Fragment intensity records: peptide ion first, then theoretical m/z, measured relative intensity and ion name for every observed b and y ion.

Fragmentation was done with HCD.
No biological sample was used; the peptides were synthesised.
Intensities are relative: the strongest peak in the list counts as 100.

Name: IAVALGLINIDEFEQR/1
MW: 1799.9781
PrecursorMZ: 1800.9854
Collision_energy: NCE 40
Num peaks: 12
175.12 74 y1
185.13 38 b2
284.20 70 b3
303.18 100 y2
355.23 66 b4
432.22 11 y3
468.32 14 b5
525.34 38 b6
579.29 39 y4
638.42 22 b7
708.33 99 y5
823.36 7 y6

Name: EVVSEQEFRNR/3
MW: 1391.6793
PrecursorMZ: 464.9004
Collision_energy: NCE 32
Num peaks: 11
175.12 3 y1
229.12 4 b2
289.16 2 y2
296.67 4 y4^2
361.19 1 y5^2
425.22 12 y6^2
489.74 12 y7^2
533.26 100 y8^2
582.79 60 y9^2
592.33 1 y4
632.33 2 y10^2

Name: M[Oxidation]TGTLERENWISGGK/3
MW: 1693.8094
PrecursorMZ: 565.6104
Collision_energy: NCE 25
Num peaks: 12
147.11 4 y1
249.09 18 b2
261.16 4 y3
348.19 16 y4
461.27 9 y5
523.77 7 y9^2
588.29 18 y10^2
644.84 20 y11^2
647.35 4 y6
695.36 20 y12^2
723.87 100 y13^2
774.39 29 y14^2

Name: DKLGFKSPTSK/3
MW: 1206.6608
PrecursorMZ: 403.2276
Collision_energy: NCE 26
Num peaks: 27
147.11 19 y1
207.62 1 b4^2
216.63 35 y4^2
234.14 19 y2
244.13 26 b2
260.14 28 y5^2
281.16 2 b5^2
324.19 10 y6^2
335.19 16 y3
357.21 14 b3
388.72 25 b7^2
397.72 11 y7^2
414.23 19 b4
426.23 48 y8^2
432.25 74 y4
437.25 2 b8^2
482.78 100 y9^2
487.77 5 b9^2
519.28 70 y5
531.28 4 b10^2
546.82 7 y10^2
561.30 20 b5
647.37 10 y6
689.40 17 b6
776.43 4 b7
794.44 2 y7
851.46 4 y8

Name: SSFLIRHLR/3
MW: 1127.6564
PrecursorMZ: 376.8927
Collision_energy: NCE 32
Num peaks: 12
175.07 16 b2
175.12 66 y1
213.13 2 y3^2
288.20 11 y2
291.19 7 y4^2
347.73 30 y5^2
404.27 71 y6^2
425.26 26 y3
477.80 100 y7^2
521.32 67 y8^2
581.36 2 y4
694.45 1 y5

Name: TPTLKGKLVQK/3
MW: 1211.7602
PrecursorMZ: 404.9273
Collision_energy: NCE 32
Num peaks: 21
147.11 51 y1
199.11 49 b2
244.17 4 y4^2
275.17 29 y2
300.16 5 b3
308.21 2 y5^2
336.72 5 y6^2
374.24 35 y3
400.77 48 y7^2
457.31 38 y8^2
469.81 1 b9^2
487.32 29 y4
507.84 100 y9^2
541.33 1 b5
556.36 44 y10^2
615.42 7 y5
672.44 82 y6
726.45 1 b7
800.54 53 y7
913.62 12 y8
1014.67 6 y9

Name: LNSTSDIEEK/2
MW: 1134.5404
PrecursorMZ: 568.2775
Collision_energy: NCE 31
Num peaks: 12
147.11 6 y1
228.13 48 b2
276.16 15 y2
315.17 7 b3
405.20 14 y3
518.28 16 y4
618.27 1 b6
633.31 12 y5
720.34 52 y6
821.39 30 y7
908.42 100 y8
1022.46 31 y9